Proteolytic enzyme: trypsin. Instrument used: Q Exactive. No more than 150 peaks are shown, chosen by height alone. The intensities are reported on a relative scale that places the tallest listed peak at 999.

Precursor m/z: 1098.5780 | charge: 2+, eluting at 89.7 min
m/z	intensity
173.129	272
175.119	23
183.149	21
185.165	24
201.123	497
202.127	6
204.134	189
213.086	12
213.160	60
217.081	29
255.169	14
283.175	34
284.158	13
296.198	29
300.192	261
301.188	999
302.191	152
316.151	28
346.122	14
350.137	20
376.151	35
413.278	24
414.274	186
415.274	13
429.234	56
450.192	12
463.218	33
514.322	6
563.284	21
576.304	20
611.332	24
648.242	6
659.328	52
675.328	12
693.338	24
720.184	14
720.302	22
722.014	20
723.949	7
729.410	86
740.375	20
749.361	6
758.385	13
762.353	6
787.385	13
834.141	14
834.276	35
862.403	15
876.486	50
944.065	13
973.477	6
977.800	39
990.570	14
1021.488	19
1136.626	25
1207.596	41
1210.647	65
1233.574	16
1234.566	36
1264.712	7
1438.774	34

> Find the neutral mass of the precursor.
It is 2195.141 Da, since (m/z − 1.00728) × 2 gives that value.

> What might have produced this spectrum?
TVVLTDESSQFLFSDILPGK (near certain)

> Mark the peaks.
173.13 a2; 185.17 int. VL-CO; 201.12 b2; 202.13 b2 13C; 204.13 y2; 213.16 int. VL; 217.08 int. TD; 283.18 y3-H2O; 284.16 y3-NH3; 300.19 b3; 301.19 y3; 302.19 y3 13C; 316.15 int. SDI; 346.12 int. TDE; 350.14 int. FSD; 413.28 b4; 414.27 y4; 415.27 y4 13C; 429.23 int. VLTD; 463.22 int. LFSD; 514.32 b5; 611.33 b6-H2O; 729.41 y7; 740.38 b7-H2O; 758.39 b7; 876.49 y8; 1136.63 y10; 1207.60 b11; 1264.71 y11; 1438.77 y13